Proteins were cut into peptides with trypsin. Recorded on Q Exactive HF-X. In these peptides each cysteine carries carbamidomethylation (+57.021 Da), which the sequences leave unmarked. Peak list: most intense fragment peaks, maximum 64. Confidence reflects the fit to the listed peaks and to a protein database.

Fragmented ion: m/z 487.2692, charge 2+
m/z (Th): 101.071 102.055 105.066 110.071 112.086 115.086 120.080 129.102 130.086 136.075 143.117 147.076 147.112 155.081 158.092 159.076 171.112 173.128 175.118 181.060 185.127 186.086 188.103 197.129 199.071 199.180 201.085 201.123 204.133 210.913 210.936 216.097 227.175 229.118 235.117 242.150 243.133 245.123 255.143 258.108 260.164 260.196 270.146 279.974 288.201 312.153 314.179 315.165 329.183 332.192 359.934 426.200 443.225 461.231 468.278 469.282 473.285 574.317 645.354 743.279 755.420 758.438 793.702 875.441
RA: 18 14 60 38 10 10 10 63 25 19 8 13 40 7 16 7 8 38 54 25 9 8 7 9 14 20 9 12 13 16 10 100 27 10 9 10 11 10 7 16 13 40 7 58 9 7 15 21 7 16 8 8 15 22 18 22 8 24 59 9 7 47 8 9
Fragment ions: 147.112: y1; 204.133: y2; 332.192: y3; 461.231: y4; 574.317: y5; 645.354: y6; 758.438: y7; 216.097: b2; 329.183: b3; 129.102: y1-H2O; 130.086: y1-NH3; 315.165: y3-NH3; 443.225: y4-H2O; 314.179: y6-H2O++; 199.071: b2-NH3; 312.153: b3-NH3; 188.103: a2; 101.071: imm(Q); 102.055: imm(E)
Interpretation: SQLAIEQGK
Certainty: 0.99
Close rivals: none
Theoretical neutral mass: 972.5240 Da | Mass error: -0.2 ppm | Matched intensity: 42% | Bonds covered: 7 of 8 | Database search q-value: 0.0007 | Order not fixed by the main ion series: S1-Q2